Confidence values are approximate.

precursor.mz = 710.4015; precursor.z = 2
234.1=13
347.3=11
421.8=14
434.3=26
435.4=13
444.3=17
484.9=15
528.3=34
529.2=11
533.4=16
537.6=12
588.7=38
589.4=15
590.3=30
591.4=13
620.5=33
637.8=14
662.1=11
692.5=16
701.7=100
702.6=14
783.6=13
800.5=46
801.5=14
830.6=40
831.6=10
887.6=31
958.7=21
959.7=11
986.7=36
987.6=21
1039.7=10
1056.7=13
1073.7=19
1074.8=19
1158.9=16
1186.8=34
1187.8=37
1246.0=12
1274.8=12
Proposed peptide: RGVNYPLSVSLSK
Estimated probability: 0.99
Formula: C63H106N18O19 | Theoretical neutral mass: 1418.7882 Da | Precursor error: +0.2 ppm | Matched intensity: 65% | Bonds covered: 6 of 12 | Protein: Uncharacterized protein (Tb08.28A12.190, Q57WL3) | Location: 537-549 | Organism: Trypanosoma brucei | Observed mass: 1418.788 Da | Residues whose order the peaks leave open: R1-Y5, P6-L7, S12-K13
Ions assigned: 234.1 -> y2; 347.3 -> y3; 434.3 -> y4; 444.3 -> b8^2; 533.4 -> y5; 537.6 -> b10^2; 590.3 -> b5; 591.4 -> b5+i; 620.5 -> y6; 701.7 -> parent-H2O^2; 783.6 -> b7-NH3; 800.5 -> b7; 801.5 -> b7+i; 830.6 -> y8; 831.6 -> y8+i; 887.6 -> b8; 958.7 -> a9; 986.7 -> b9; 987.6 -> b9+i; 1056.7 -> b10-NH3; 1073.7 -> b10; 1186.8 -> b11

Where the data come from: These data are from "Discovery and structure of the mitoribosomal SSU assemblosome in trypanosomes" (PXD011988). Biological source: Trypanosoma brucei brucei TREU927. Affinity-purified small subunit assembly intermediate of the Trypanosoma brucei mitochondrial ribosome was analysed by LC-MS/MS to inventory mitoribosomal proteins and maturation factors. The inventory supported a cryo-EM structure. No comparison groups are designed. Sample conditions: strain: TREU927; material: affinity-purified mitoribosomal small subunit assembly intermediate. The digestion used trypsin. Acquired on LTQ Orbitrap Elite. Fragment m/z values are accurate only to about 0.5.